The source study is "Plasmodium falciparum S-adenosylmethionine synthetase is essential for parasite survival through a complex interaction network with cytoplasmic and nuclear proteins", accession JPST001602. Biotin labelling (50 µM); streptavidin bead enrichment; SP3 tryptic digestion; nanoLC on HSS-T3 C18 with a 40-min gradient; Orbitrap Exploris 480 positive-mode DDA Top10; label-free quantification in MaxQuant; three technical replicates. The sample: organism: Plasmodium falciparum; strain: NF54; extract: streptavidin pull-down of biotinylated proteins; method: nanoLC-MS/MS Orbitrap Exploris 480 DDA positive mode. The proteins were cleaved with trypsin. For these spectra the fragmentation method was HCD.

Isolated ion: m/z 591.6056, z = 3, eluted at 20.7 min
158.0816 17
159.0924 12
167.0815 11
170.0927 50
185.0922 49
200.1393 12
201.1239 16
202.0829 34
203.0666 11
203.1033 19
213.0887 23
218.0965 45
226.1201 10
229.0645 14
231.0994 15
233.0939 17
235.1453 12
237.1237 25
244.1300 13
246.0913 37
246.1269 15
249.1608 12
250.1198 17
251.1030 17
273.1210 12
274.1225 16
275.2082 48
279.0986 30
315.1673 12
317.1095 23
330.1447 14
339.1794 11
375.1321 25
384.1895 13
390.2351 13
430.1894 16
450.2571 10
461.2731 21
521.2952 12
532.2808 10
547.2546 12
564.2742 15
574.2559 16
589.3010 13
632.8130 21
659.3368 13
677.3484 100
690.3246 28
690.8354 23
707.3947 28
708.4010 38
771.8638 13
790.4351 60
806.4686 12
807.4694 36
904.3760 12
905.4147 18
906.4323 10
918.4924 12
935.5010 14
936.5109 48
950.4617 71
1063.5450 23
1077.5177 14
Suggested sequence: ETYDSNLC(cam)ISEADKK, probability 0.99
Mods: carbamidomethylation on C8; Calculated mass: 1771.7934 Da; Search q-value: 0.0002
Explained peaks:
ion	m/z
y2	275.2082
y3	390.2351
y4	461.2731
y6	677.3484
y6^2+	339.1794
y7	790.4351
y8	950.4617
y9	1063.5450
y9^2+	532.2808
y10^2+	589.3010
y11^2+	632.8130
y12^2+	690.3246
y13^2+	771.8638
b2	231.0994
y6-18	659.3368
b2-18	213.0887
a2	203.1033
internal-SNL	315.1673
internal-DSN	317.1095
Apparently also in the isolation window: NMEVSVATTTK (2+, m/z 590.80): b2 246.0913, b3 375.1321, y4 450.2571, y5 521.2952, y7 707.3947, y8 806.4686, y9 935.5010